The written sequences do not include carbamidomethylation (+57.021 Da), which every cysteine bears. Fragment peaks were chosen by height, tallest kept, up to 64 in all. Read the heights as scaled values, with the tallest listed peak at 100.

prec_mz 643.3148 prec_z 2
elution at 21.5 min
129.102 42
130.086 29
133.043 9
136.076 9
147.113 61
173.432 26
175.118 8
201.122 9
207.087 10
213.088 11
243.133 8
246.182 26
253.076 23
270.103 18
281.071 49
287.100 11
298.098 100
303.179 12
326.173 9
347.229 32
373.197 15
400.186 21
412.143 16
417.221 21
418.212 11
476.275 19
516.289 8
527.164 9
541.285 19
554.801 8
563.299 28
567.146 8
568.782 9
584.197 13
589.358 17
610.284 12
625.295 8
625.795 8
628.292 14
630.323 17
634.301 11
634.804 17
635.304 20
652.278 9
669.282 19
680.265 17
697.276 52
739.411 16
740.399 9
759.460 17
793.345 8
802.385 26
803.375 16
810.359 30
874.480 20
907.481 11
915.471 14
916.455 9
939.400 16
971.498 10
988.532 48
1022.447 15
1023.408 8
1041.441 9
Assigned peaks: y1-H2O = 129.102, y1-NH3 = 130.086, a1 = 133.043, y1 = 147.113, internal-TV = 201.122, internal-IE = 243.133, y2 = 246.182, a2 = 270.103, internal-NDG = 287.100, b2 = 298.098, y3 = 347.229, internal-NDGI = 400.186, b3 = 412.143, y4 = 476.275, b4 = 527.164, y10++ = 563.299, b5 = 584.197, y5 = 589.358, precursor-H2O++ = 634.301, precursor-NH3++ = 634.804, precursor-NH3++ 13C = 635.304, a6 = 669.282, b6 = 697.276, y7 = 759.460, b7-NH3 = 793.345, b7 = 810.359, y8 = 874.480, b8 = 939.400, y9-NH3 = 971.498, y9 = 988.532, b9-H2O = 1022.447, b9-NH3 = 1023.408
Ranking:
1. CHNDGIIETVK | high
Explained intensity: 63%
Bonds covered: 10 of 10
Taxon: Fusobacterium nucleatum
Neutral mass: 1284.615 Da
Order taken from the database: none

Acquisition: Sample: Fusobacterium nucleatum subsp. nucleatum ATCC 23726. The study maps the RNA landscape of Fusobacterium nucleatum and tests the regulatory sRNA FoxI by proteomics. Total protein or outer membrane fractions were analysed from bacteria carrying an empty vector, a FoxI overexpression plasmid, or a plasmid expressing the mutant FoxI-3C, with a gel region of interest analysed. The sample: strain: ATCC 23726. The protein sample was treated with trypsin for digestion. Precursors were fragmented using HCD; instrument: Orbitrap Fusion.